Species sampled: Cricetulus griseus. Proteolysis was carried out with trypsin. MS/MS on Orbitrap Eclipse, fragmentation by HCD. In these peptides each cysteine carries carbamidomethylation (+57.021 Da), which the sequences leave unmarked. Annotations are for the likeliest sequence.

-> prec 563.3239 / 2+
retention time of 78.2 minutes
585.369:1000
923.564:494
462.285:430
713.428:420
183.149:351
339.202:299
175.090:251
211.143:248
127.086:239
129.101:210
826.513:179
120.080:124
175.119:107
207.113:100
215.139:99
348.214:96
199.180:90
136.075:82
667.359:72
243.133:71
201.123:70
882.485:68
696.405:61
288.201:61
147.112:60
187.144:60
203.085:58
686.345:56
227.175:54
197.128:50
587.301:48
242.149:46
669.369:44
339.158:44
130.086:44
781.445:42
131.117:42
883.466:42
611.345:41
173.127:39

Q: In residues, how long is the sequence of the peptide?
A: A total of 10 residues.

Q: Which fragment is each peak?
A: 175.12 (y1+ +R) | 288.20 (y2+ +L) | 585.37 (y5+ +PSI) | 713.43 (y6+ +Q) | 826.51 (y7+ +L) | 923.56 (y8+ +P) | 462.29 (y8++) | 203.09 (b2+ +AM) | 696.41 (y6-NH3+) | 348.21 (y6-H2O++) | 175.09 (a2+) | 173.13 (internal-SI-CO) | 183.15 (internal-PL-CO) | 199.18 (internal-IL-CO) | 201.12 (internal-SI) | 211.14 (internal-PL) | 227.18 (internal-IL) | 242.15 (internal-LQ) | 339.20 (internal-PLQ)

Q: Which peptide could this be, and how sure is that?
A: AMPLQPSILR, confident, 99%

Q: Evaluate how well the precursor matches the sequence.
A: Referenced to the computed m/z of 563.3261, the error is -3.9 ppm.

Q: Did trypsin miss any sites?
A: Missed sites: 0.